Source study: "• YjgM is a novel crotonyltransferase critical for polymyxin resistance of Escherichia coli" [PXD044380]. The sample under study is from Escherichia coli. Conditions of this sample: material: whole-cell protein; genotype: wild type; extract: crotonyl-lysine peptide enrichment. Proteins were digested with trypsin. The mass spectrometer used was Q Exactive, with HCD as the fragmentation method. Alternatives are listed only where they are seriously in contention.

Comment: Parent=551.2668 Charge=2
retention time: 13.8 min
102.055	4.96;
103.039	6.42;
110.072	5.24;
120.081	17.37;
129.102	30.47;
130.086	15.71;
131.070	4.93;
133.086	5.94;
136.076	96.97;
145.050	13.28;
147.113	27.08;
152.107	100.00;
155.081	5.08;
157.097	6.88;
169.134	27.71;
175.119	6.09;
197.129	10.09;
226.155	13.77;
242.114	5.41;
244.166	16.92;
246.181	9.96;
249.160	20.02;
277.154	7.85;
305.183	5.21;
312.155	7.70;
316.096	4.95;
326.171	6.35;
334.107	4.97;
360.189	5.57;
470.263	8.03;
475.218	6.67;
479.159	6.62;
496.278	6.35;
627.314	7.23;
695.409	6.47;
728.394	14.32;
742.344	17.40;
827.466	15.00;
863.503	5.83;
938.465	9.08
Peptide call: YK(+68.03)DMSYVK, 0.99
PTMs: crotonylation on K2; Intensity explained: 41%; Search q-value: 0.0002; From protein: 23S rRNA 5-hydroxycytidine C2501 synthase (rlhA, P76104); Position in protein: 245-252; Protein's organism: Escherichia coli; Observed mass: 1100.519 Da; Order not fixed by the main ion series: S5-Y6
Identified fragments: y1-H2O = 129.102 | y1-NH3 = 130.086 | imm. Y = 136.076 | y1 = 147.113 | y2 = 246.181 | DMS-H2O internal = 316.096 | DMS internal = 334.107 | b2 = 360.189 | b3 = 475.218 | y4 = 496.278 | y5 = 627.314 | y6 = 742.344 | y7 = 938.465